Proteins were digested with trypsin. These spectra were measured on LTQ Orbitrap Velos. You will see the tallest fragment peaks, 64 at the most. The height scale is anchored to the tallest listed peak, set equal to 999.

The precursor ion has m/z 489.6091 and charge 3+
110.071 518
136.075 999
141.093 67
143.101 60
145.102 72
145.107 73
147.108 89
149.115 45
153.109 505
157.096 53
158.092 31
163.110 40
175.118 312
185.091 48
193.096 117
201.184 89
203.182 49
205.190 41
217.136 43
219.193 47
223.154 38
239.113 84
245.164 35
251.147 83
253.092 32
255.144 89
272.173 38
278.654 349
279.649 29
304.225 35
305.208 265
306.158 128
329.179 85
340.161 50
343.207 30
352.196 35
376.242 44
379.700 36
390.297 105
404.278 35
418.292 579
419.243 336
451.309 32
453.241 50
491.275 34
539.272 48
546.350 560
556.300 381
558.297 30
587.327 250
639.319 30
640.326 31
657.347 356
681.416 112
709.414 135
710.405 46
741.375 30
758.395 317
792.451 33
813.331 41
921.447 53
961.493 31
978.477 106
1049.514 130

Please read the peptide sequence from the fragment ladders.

Taking the precursor at m/z 489.6091 with its charge of 3+, we get a neutral mass of 1465.805 Da.

We read the y series from the C-terminus, starting from water plus a proton (19.018):
y1 175.118: +156.100 = R
y2 306.158: +131.040 = M
y3 419.243: +113.085 = L/I
y4 556.300: +137.057 = H
y5 657.347: +101.047 = T
y6 758.395: +101.048 = T
y8 978.477: +220.082 = a gap that fits G + Y (order open)
y9 1049.514: +71.037 = A
Step from the last y ion to MH+: 417.30 = L/I with the terminal +304.21

b series, reading in from the N-terminus, initial value a proton (1.007):
b1 418.292: +417.285 = L/I with the terminal +304.21
b(n) 546.350: +128.058 = a gap that fits Q, or A + G (order open)
b(n) 709.414: +163.064 = Y

Between the cleavages of b 546.350 and y 978.477, by the precursor mass: 57.01 = G

The peptide assignment is (+304.21)-IAGYTTHLMR, for which the calculated mass is 1465.802 Da. Telling L from I takes more than these masses.

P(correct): 0.99
Annotated peaks: imm H 110.071, imm Y 136.075, y1-NH3 158.092, y1 175.118, HL-CO internal 223.154, TH internal 239.113, HL internal 251.147, y4++ 278.654, y2 306.158, y5++ 329.179, TTH internal 340.161, THL internal 352.196, y6++ 379.700, a1 390.297, b1 418.292, y3 419.243, TTHL internal 453.241, y4-NH3 539.272, b3 546.350, y4 556.300, y5-NH3 640.326, y5 657.347, a4 681.416, b4 709.414, y6 758.395, b5-H2O 792.451, y8 978.477, y9 1049.514